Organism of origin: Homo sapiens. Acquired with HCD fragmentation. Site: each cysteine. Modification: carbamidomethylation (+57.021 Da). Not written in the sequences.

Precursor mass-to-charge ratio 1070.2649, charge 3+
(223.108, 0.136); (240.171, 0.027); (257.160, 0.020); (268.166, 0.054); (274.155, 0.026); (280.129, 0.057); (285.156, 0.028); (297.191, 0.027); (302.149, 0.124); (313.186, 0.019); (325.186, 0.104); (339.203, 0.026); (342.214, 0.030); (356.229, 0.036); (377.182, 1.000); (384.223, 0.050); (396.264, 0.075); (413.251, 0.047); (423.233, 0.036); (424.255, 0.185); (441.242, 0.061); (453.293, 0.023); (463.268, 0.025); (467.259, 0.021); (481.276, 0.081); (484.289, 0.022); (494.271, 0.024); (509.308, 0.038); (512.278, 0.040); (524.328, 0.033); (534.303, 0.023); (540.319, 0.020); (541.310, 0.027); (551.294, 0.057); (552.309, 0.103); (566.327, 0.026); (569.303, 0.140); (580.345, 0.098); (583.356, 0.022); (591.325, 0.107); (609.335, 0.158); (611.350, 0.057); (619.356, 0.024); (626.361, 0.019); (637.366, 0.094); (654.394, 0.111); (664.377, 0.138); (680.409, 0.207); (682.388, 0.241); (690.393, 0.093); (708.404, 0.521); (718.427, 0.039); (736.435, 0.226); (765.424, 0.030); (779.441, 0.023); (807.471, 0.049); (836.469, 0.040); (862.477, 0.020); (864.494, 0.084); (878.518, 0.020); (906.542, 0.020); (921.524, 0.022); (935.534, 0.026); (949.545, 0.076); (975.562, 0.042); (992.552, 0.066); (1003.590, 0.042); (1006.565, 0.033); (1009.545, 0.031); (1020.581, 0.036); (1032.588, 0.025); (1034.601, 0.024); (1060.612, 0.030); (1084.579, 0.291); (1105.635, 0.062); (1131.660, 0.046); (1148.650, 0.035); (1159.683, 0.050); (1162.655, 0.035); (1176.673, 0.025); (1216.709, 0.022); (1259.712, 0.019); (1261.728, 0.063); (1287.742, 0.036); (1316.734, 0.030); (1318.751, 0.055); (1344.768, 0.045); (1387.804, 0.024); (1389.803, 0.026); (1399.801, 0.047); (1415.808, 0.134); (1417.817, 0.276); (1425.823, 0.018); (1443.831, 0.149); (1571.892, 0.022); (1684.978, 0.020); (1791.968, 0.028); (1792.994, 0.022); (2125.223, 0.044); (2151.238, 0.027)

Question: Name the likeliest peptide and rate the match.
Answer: AAAGLGAGIPGLGVGVGVPGLGVGAGVPGLGVGAGVPGFG - 0.98

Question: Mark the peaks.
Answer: y2+ = 223.108; y3+ = 280.129; y4+ = 377.182; y13+ = 1084.579; y22+ = 1791.968; b5+ = 384.223; b6+ = 441.242; b7+ = 512.278; b8+ = 569.303; b9+ = 682.388; b10+ = 779.441; b11+ = 836.469; b12+ = 949.545; b13+ = 1006.565; b14+ = 1105.635; b15+ = 1162.655; b16+ = 1261.728; b17+ = 1318.751; b18+ = 1417.817; b20+ = 1571.892; b21+ = 1684.978; b27+ = 2125.223; b6-H2O+ = 423.233; b7-H2O+ = 494.271; b8-H2O+ = 551.294; b9-H2O+ = 664.377; b18-H2O+ = 1399.801; a5+ = 356.229; a6+ = 413.251; a7+ = 484.289; a8+ = 541.310; a9+ = 654.394; GIP internal = 268.166; GVGA internal = 285.156; PGF internal = 302.149; AAGL internal = 313.186; GIPG internal = 325.186; AGIP internal = 339.203; PGLGV internal = 424.255; PGLGVG internal = 481.276